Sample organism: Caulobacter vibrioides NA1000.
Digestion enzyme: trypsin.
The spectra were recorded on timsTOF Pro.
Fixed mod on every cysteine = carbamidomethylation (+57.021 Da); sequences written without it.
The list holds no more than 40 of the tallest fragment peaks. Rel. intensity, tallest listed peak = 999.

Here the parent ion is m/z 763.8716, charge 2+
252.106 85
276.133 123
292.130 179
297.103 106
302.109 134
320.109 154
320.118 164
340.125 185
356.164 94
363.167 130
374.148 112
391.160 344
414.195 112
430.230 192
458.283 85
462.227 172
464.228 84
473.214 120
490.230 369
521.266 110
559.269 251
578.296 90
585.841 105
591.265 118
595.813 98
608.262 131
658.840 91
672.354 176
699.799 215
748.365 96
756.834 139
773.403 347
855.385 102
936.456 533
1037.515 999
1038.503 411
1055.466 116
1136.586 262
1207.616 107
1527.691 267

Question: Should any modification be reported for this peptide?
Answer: Yes. Reportable: deamidation on N1.

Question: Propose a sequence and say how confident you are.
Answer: N[Deamidated]GFAVTYTLEEGPK
Estimated confidence: good

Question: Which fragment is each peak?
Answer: int. GFA = 276.13, a3 = 292.13, b3-18 = 302.11, b3 = 320.12, a4 = 363.17, b4 = 391.16, y4 = 430.23, b5 = 490.23, y5 = 559.27, y6 = 672.35, y7 = 773.40, b8 = 855.39, y8 = 936.46, y9 = 1037.52, y10 = 1136.59, y11 = 1207.62

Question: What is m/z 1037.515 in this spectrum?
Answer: The m/z 1037.515 peak is y9, meaning the last 9 residues (TYTLEEGPK), charge 1+.